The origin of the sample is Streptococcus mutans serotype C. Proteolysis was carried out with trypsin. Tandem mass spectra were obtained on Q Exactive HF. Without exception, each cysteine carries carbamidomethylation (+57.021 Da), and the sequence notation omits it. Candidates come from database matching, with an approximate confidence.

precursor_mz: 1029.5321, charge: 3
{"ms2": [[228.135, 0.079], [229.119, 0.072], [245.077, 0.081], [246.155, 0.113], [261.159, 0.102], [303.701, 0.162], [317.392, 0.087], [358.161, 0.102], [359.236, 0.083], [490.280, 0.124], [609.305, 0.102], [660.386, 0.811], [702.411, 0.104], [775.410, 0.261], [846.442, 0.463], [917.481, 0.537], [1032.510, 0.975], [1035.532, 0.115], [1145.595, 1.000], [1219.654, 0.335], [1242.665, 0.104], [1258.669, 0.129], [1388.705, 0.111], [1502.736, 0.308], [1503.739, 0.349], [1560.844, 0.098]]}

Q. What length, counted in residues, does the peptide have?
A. The peptide has 28 residues.

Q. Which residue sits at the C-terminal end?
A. Arginine (R).

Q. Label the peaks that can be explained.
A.
246.155  y2
359.236  y3
490.280  y4
660.386  y6
775.410  y7
846.442  y8
917.481  y9
1032.510  y10
1145.595  y11
1258.669  y12
1502.736  y14
261.159  b2
702.411  b6
1242.665  b11
228.135  internal NI
245.077  internal DE
358.161  internal IDE
1503.739  y14 isotope

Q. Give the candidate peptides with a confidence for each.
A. LFAKIENQQGIDNIDEIIDAADGIMIAR
Probability correct: 0.99